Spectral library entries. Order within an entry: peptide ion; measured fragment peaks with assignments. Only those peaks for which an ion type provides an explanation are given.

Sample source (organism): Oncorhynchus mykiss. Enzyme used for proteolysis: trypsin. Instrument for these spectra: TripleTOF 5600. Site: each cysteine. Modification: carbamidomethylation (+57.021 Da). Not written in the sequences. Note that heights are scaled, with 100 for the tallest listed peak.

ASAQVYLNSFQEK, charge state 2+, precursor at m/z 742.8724
276.153 68 y(2)
404.221 61 y(3)
551.272 67 y(4)
619.800 51 y(10)-NH3^2
735.328 41 y(6)-NH3
752.360 100 y(6)
865.453 68 y(7)
1127.566 84 y(9)
Certainty: 0.99

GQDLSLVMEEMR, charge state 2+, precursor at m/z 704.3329
201.122 7 internal LS
284.090 11 b(3)-NH3
301.112 32 b(3)
306.163 10 y(2)
435.201 11 y(3)
501.224 4 b(5)
547.219 5 y(4)-NH3
564.240 9 y(4)
695.284 42 y(5)
777.330 2 y(6)-NH3
794.352 47 y(6)
907.439 25 y(7)
994.468 100 y(8)
1107.552 19 y(9)
1222.582 49 y(10)
Certainty: 0.99

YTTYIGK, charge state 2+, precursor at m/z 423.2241
204.131 11 y(2)
237.123 36 a(2)
265.118 36 b(2)
317.219 27 y(3)
348.155 10 b(3)-H2O
366.166 7 b(3)
581.329 100 y(5)
682.381 82 y(6)
Certainty: 0.95

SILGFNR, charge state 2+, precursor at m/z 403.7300
201.126 17 b(2)
272.134 3 y(2)-NH3
314.207 2 b(3)
436.232 4 y(3)
493.252 48 y(4)
589.309 5 y(5)-NH3
606.340 100 y(5)
Certainty: 0.98

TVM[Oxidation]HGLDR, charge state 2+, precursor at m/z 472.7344
201.122 8 b(2)
285.100 2 internal M[Oxidation]H
290.151 3 y(2)
299.161 4 y(5)^2
348.162 5 b(3)
372.674 17 y(6)^2
403.224 2 y(3)
422.210 5 y(7)^2
423.199 1 internal HGLD
440.736 19 precursor-CH4SO^2
443.227 1 y(4)-NH3
457.225 3 a(4)
460.250 27 y(4)
463.734 2 precursor-H2O^2
485.221 2 b(4)
579.295 1 y(5)-H2O
580.284 2 y(5)-NH3
597.309 36 y(5)
680.349 44 y(6)-CH4SO
706.356 2 b(7)-CH4SO
726.348 1 y(6)-H2O
744.345 30 y(6)
770.351 3 b(7)
944.459 100 precursor
Certainty: 0.99